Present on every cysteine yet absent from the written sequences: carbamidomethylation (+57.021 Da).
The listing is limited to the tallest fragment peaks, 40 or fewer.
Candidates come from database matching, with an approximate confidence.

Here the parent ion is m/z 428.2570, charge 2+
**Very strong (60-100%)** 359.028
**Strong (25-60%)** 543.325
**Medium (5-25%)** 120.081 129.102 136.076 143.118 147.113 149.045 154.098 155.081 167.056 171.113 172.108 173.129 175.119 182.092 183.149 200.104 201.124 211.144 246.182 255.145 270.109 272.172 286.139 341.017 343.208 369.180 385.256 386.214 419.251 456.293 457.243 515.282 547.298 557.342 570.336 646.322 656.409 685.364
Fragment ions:
* 172.108 = a2
* 175.119 = y1
* 182.092 = b2-H2O
* 200.104 = b2
* 255.145 = y2-NH3
* 272.172 = y2
* 385.256 = y3
* 419.251 = precursor-H2O++
* 456.293 = y4
* 543.325 = y5
* 656.409 = y6
Putative IDs:
1. QALSALPR: 99%
Mods: none
Monoisotopic mass: 854.4974 Da
Error: +2.4 ppm
Explained intensity: 31%
Bond coverage: 6 of 7
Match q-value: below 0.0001
Protein match: Importin subunit alpha (CHLRE_02g094350v5, A0A2K3E1G3)
Taxon: Chlamydomonas reinhardtii
Precursor neutral mass: 854.499 Da
Order not fixed by the main ion series: Q1-A2
Probably mixed in: GLDLAPGGR (2+, m/z 428.24): b2 171.113, b3 286.139, y4 386.214, y6 570.336, y7 685.364

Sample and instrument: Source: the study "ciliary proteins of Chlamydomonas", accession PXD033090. Biological source: Chlamydomonas reinhardtii. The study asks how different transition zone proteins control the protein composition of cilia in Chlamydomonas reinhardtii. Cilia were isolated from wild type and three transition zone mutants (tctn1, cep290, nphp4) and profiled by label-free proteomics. The sample: strain: 21gr (CC-1690, mt+); genotype: wild type; material: cilia. The digesting enzyme was trypsin. For these measurements the instrument was Q Exactive HF and fragmentation was done by HCD.